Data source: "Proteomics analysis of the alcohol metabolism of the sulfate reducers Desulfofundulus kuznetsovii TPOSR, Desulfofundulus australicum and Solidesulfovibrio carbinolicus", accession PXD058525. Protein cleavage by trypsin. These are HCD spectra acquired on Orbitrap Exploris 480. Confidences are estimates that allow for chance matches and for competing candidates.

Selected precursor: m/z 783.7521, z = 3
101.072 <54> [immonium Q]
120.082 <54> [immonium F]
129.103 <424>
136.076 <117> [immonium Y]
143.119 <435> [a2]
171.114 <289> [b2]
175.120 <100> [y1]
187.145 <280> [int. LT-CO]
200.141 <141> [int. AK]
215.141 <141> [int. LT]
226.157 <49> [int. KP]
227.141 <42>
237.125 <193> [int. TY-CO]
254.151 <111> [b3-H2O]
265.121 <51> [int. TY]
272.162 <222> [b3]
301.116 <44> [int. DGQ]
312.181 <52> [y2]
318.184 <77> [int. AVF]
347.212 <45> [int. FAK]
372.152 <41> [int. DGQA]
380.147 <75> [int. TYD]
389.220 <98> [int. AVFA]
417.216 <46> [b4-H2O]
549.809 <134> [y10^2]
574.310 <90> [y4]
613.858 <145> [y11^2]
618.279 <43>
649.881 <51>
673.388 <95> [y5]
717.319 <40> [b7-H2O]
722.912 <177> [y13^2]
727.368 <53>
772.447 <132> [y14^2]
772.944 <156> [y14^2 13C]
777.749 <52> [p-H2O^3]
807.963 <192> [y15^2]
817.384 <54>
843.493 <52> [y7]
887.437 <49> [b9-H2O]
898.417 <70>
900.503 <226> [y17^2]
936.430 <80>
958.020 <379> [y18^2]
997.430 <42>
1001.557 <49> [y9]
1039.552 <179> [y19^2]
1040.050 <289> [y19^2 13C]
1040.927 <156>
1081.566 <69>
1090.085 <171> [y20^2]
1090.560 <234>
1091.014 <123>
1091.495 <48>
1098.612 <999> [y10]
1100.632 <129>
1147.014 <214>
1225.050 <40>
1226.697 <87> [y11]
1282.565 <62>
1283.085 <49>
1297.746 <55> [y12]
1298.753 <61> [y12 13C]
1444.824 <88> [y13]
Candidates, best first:
1. GLTYDGQAVFAKPGTGIVYVHR 99%
PTMs: none
Chemical formula: C108H165N29O30
Calculated monoisotopic mass: 2348.2277 Da
Bonds covered: 16 of 21
Residues the ladder does not order: G1-L2, G6-Q7, G14-T15, G16-I17, Y19-V20